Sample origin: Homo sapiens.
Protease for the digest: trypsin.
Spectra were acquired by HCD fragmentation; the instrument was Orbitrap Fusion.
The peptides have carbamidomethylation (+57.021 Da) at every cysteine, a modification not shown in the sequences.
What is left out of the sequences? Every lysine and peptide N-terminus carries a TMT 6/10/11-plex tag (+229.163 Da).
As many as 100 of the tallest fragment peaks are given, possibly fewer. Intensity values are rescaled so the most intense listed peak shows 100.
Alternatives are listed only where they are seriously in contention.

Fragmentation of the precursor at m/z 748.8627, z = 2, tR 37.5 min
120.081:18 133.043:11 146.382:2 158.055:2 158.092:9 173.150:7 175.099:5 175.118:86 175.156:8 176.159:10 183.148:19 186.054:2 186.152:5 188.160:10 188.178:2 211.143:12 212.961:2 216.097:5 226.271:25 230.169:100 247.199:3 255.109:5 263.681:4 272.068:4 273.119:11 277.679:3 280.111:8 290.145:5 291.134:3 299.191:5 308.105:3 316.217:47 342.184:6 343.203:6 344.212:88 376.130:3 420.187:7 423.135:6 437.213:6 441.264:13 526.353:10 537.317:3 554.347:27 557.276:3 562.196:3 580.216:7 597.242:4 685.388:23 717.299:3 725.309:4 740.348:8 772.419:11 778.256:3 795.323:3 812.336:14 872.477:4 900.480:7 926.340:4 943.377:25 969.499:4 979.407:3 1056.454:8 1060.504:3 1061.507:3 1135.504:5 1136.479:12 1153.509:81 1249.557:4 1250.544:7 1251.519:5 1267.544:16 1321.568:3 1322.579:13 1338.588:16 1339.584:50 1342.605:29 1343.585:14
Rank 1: NPIMSQCFDR, very high
Precursor error: -0.4 ppm
Cleavages seen: 9 of 9
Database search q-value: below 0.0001
From protein: Unconventional myosin-Ic (MYO1C, O00159)
Order taken from the database: none
Fragment annotation: 230.169 = cleaved tag, 344.212 = b1, 175.118 = y1, 1153.509 = y9, 316.217 = a1, 554.347 = b3, 943.377 = y7, 685.388 = b4, 183.148 = PI-CO internal, 120.081 = F immonium, 812.336 = y6, 441.264 = b2, 1136.479 = y9-NH3, 211.143 = PI internal, 772.419 = b5, 273.119 = y2-NH3, 133.043 = C(cam) immonium, 526.353 = a3, 158.092 = y1-NH3, 280.111 = CF-CO internal, 740.348 = prec-NH3++, 1056.454 = y8, 900.480 = b6, 420.187 = y3-NH3, 580.216 = y4-NH3, 342.184 = PIM internal, 437.213 = y3, 423.135 = CFD internal, 290.145 = y2, 216.097 = SQ internal, 1135.504 = y9-H2O, 926.340 = y7-NH3, 597.242 = y4, 1061.507 = b7 M+1, 557.276 = PIMSQ internal, 376.130 = SQC internal, 717.299 = PIMSQC internal, 1060.504 = b7, 308.105 = CF internal, 537.317 = b3-NH3